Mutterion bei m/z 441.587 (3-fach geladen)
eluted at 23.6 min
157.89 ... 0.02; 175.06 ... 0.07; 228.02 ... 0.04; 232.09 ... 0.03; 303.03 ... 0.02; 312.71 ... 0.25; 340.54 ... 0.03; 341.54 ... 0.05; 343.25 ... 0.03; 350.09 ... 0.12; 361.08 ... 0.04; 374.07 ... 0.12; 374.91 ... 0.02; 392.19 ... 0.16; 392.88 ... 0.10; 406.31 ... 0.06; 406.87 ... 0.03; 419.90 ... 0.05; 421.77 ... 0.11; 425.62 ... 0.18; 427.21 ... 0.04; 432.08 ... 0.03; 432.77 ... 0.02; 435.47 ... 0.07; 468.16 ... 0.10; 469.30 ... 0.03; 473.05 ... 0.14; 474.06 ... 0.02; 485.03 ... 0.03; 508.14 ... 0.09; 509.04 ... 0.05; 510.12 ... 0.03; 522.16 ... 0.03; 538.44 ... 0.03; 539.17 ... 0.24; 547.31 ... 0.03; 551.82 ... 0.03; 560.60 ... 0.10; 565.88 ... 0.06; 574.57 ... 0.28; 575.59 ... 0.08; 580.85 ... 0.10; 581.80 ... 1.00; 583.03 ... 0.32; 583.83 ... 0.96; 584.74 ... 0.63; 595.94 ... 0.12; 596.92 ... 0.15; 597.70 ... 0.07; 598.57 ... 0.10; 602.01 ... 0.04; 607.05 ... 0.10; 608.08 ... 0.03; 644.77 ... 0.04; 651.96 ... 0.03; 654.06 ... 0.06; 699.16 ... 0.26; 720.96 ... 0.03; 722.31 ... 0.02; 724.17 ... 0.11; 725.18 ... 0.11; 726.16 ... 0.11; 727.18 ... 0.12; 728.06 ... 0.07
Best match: (tmtpro)-YRPEVQAR
Match probability: 0.99
Formula: C52[13C]7H96N16[15N]2O16; Calculated monoisotopic mass: 1321.7427 Da; Share of listed intensity explained: 24%; Bonds covered: 6 of 7
Fragment matches:
y1 175.06
b2^2 312.71
y6^2 350.09
y3 374.07
y3 13C 374.91
b4^2 425.62
b1 468.16
b1 13C 469.30
y4 473.05
y4 13C 474.06
b6^2 539.17
b7^2 574.57
y6 699.16

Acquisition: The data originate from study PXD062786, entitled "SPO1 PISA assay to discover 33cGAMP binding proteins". Taxonomy: Bacillus phage SPO1. Experimental condition: material: phage-infected cell lysate; extract: soluble protein after heat treatment (PISA); multiplexed conditions: buffer control, 3′3′-cGAMP 200 µM, 3′3′-cGG 200 µM; heat gradient 48–58 °C. The protein sample was treated with trypsin for digestion. For these measurements the instrument was Orbitrap Eclipse and fragmentation was done by CID. Fragment m/z values are accurate only to about 0.5.